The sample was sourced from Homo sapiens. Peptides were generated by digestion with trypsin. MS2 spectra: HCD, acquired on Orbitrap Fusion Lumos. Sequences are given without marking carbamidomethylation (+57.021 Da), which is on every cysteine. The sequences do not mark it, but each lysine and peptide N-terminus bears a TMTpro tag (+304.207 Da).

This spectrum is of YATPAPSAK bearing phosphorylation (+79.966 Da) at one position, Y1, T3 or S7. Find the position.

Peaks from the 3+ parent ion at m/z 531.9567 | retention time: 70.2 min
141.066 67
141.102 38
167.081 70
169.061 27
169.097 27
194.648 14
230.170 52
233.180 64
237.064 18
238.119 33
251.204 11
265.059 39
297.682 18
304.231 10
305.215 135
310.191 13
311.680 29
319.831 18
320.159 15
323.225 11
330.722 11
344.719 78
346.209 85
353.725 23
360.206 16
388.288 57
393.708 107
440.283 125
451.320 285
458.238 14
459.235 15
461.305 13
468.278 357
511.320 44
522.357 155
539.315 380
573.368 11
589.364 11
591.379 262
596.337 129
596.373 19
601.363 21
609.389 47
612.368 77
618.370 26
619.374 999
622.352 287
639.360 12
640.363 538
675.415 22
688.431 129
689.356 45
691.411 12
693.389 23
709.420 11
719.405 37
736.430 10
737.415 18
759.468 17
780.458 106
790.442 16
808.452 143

So it is S7: YATPAPS[+79.9663]AK. Looking at y4^2 at 393.708, b3 at 640.363 and b5 at 808.452, the match is with S7, not with T3. Judged by b1 at 468.278, b2 at 539.315 and b3 at 640.363, the fit is to S7 and not to Y1.

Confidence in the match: almost certain
Matched peaks: 141.102: int. PA-28, 169.097: int. PA, 237.064: int. PS[+79.9663]-28, 265.059: int. PS[+79.9663], 305.215: whole tag, 344.719: y4-98^2, 393.708: y4^2, 440.283: a1, 451.320: y1, 468.278: b1, 511.320: a2, 522.357: y2, 539.315: b2, 591.379: y3-98, 612.368: a3, 622.352: b3-18, 640.363: b3, 688.431: y4-98, 689.356: y3, 709.420: a4, 719.405: b4-18, 737.415: b4, 759.468: y5-98, 780.458: a5, 790.442: b5-18, 808.452: b5